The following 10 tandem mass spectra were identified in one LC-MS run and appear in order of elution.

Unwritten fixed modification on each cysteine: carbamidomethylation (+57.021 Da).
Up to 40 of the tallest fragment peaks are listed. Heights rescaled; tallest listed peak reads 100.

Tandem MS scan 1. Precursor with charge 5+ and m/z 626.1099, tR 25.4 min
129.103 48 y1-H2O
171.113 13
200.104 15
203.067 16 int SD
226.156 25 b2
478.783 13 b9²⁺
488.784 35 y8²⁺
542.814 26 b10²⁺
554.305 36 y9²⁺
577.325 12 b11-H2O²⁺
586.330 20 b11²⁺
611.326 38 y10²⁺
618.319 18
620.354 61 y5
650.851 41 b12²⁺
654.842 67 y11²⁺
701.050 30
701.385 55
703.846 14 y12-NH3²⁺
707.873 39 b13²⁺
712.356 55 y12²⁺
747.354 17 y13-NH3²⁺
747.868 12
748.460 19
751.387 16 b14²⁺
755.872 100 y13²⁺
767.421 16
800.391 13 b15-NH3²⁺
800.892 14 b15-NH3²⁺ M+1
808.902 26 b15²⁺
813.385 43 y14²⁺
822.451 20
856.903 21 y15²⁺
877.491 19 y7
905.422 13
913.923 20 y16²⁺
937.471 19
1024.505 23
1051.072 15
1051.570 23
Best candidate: PKSGFTKPIQSENSDSDSNMVEKPYGRK, probability 0.99
Explained intensity: 74%
Protein match: Ankyrin repeat domain-containing protein 12 (ANKRD12, Q6UB98)
Precursor neutral mass: 3125.513 Da

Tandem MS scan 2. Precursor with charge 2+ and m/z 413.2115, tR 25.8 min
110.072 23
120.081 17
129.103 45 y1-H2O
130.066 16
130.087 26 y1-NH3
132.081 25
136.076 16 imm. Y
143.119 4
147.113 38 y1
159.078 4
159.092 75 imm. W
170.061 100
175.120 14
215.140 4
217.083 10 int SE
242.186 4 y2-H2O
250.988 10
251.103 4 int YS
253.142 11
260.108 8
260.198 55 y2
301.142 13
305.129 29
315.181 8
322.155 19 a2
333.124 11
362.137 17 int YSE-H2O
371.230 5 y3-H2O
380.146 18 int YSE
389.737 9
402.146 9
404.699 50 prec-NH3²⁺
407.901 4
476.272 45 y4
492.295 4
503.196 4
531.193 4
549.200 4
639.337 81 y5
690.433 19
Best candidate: WYSEIK, probability 0.98
Explained intensity: 59%
Protein match: Golgi-associated plant pathogenesis-related protein 1 (GLIPR2, Q9H4G4)
Precursor neutral mass: 824.408 Da

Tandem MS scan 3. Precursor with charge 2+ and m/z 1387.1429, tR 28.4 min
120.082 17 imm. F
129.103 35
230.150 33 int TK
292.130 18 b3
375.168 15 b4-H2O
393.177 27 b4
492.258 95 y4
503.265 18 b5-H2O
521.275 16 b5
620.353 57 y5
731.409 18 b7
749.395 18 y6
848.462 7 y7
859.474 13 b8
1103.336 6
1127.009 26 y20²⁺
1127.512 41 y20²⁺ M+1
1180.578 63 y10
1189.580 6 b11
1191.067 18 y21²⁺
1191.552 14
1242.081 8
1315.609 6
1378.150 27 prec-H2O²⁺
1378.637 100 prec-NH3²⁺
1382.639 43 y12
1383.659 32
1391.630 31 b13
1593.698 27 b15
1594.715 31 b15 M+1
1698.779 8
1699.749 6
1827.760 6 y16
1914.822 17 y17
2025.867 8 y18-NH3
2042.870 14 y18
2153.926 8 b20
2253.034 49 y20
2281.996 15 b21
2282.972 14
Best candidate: SGFTKPIQSENSDSDSNMVEKPYGR, probability 0.99
Explained intensity: 87%
Protein match: Ankyrin repeat domain-containing protein 12 (ANKRD12, Q6UB98)
Precursor neutral mass: 2772.271 Da

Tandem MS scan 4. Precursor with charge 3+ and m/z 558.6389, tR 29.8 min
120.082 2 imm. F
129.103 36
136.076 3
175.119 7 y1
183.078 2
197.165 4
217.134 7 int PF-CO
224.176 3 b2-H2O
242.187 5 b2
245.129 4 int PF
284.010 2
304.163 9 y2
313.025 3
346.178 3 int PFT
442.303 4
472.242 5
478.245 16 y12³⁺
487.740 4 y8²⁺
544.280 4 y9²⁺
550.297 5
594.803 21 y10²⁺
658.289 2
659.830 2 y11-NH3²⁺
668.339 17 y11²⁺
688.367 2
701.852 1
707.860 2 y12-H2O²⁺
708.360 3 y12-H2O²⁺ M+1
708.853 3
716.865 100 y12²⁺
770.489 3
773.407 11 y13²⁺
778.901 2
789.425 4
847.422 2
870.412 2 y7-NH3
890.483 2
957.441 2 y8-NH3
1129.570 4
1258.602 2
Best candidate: KLPFTISPSRNEER, probability 0.99
Explained intensity: 71%
Protein match: Ankyrin repeat domain-containing protein 12 (ANKRD12, Q6UB98)
Precursor neutral mass: 1672.895 Da

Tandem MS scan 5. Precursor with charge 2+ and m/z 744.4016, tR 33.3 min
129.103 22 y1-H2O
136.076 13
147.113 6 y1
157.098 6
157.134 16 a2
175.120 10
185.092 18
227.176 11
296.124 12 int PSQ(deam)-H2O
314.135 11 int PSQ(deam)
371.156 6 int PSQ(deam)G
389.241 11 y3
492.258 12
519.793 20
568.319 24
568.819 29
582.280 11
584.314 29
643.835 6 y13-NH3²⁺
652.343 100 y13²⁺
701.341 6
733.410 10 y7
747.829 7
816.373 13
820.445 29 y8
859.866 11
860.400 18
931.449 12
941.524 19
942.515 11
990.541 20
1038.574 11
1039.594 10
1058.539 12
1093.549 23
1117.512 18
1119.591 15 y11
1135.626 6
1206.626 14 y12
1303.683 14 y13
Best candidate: ALPSQ(deam)GLSSSAVLEK, probability 0.99
Explained intensity: 42%
Protein match: Sphingosine-1-phosphate lyase 1 (SGPL1, O95470)
Precursor neutral mass: 1486.789 Da

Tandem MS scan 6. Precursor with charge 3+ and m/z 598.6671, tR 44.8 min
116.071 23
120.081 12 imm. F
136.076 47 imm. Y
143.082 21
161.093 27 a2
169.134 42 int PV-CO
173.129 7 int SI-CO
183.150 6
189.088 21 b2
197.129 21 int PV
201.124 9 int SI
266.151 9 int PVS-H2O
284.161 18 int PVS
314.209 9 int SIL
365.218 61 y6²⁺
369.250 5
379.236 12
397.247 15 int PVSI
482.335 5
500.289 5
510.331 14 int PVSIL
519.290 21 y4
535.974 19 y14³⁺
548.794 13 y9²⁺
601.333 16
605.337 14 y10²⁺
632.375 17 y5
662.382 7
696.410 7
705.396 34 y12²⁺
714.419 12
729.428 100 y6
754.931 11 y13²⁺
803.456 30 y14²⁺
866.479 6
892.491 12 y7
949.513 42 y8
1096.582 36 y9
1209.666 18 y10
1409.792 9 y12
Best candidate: STPVSILFGYPLSERK, probability 0.99
Explained intensity: 85%
Protein match: Ankyrin repeat domain-containing protein 12 (ANKRD12, Q6UB98)
Precursor neutral mass: 1792.979 Da

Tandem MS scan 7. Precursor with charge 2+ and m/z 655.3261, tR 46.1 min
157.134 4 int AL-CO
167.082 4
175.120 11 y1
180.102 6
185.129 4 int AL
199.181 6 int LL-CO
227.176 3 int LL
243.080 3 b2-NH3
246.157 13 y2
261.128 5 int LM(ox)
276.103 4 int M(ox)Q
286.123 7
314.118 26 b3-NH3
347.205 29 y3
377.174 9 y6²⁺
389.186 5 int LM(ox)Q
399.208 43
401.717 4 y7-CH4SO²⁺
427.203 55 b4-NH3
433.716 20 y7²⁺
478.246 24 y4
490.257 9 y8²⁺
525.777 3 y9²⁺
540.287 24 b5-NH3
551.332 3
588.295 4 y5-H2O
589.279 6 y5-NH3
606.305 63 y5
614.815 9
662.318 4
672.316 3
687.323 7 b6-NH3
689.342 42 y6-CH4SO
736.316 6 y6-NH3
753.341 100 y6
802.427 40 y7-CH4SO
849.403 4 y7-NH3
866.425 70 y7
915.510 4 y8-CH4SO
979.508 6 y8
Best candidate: QMALLM(ox)QMTAR, probability 0.99
Explained intensity: 89%
Protein match: Ankyrin repeat domain-containing protein 12 (ANKRD12, Q6UB98)
Precursor neutral mass: 1308.638 Da

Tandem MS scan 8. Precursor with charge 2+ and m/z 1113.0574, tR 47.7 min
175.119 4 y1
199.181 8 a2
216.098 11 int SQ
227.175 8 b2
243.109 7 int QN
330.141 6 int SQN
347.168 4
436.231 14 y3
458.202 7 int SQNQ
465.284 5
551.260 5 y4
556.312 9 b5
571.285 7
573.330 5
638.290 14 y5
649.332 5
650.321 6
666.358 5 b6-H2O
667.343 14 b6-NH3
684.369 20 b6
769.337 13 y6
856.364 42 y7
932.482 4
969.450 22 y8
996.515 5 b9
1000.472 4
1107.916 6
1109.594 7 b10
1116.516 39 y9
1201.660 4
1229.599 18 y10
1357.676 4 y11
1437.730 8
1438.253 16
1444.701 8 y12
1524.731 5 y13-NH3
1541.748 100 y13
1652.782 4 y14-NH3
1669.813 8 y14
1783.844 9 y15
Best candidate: LLSQNQPSQIFLSMSDNFR, probability 0.99
Explained intensity: 84%
Protein match: Carbonic anhydrase-related protein 10 (CA10, Q9NS85)
Precursor neutral mass: 2224.100 Da

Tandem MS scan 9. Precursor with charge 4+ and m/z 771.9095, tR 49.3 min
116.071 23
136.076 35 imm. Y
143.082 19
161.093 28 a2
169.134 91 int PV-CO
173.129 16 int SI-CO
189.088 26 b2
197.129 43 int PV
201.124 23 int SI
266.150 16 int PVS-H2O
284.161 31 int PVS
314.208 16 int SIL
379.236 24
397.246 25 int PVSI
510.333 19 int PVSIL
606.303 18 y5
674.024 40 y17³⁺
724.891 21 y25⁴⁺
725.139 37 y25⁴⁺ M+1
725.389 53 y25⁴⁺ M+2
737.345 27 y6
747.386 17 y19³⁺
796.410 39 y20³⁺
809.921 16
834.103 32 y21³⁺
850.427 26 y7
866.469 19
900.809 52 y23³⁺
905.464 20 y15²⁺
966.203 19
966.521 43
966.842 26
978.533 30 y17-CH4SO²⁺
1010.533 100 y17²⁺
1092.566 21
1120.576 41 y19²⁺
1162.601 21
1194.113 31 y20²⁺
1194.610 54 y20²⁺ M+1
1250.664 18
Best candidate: STPVSILFGYPLSERKQM(ox)ALLMQMTAR, probability 0.90
Explained intensity: 80%
Protein match: Ankyrin repeat domain-containing protein 12 (ANKRD12, Q6UB98)
Precursor neutral mass: 3083.609 Da

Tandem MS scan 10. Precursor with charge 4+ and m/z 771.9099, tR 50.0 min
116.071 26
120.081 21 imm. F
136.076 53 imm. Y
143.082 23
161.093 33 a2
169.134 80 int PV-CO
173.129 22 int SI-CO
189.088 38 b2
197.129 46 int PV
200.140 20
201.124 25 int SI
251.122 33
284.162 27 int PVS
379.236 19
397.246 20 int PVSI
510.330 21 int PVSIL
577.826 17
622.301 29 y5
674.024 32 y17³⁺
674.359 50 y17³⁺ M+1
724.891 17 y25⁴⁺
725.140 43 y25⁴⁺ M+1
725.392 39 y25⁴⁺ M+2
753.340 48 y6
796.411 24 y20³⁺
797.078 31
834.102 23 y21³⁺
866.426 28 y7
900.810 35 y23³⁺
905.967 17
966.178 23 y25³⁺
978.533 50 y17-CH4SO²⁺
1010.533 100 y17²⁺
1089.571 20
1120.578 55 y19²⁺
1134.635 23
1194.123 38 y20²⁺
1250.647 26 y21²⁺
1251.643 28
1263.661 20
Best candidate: STPVSILFGYPLSERKQMALLMQM(ox)TAR, probability 0.85 or something unlisted, probability 0.15
Explained intensity: 79%
Protein match: Ankyrin repeat domain-containing protein 12 (ANKRD12, Q6UB98)
Precursor neutral mass: 3083.610 Da

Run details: Sample source (organism): Homo sapiens. Protein cleavage by trypsin. The experiment used HCD for fragmentation.